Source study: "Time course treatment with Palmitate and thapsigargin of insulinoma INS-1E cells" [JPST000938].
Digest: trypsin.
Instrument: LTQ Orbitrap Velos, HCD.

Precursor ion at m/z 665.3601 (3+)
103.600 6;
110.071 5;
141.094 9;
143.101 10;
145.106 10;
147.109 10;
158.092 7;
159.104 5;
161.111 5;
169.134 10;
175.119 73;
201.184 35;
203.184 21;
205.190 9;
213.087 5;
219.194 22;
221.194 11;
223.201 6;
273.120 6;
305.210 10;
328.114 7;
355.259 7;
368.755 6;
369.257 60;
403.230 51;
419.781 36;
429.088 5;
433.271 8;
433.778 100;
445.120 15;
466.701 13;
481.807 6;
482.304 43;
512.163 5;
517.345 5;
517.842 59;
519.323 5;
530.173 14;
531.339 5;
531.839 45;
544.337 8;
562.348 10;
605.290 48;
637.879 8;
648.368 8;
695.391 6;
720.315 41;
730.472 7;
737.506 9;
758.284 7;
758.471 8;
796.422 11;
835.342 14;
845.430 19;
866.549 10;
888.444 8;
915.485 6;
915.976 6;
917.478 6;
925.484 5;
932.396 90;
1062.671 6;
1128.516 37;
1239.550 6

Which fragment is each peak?
175.119: y1 +R
403.230: y3 +LD
605.290: y5 +SD
720.315: y6 +D
835.342: y7 +D
932.396: y8 +P
466.701: y8^2
1128.516: y10 +PV
737.506: b1 +[iTRAQ8plex]-K[iTRAQ8plex]
369.257: b1^2
866.549: b2 +E
433.778: b2^2
482.304: b3^2 +P
1062.671: b4 +V
531.839: b4^2
637.879: b6^2 +PD
695.391: b7^2 +D
796.422: b9^2 +SD
158.092: y1-NH3
273.120: y2-NH3
1239.550: y11-H2O
213.087: internal PD
328.114: internal PDD
530.173: internal PDDSD
305.210: whole tag

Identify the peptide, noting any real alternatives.
- [iTRAQ8plex]-K[iTRAQ8plex]EPVPDDSDLDR	99%

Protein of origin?
Cytoplasmic dynein 1 intermediate chain 1 (Dync1i1, Q63100, Rattus norvegicus), residues 43 to 54 (shared; other genes: 1).

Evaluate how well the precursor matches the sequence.
Calculation gives m/z 665.3599, hence an error of +0.4 ppm.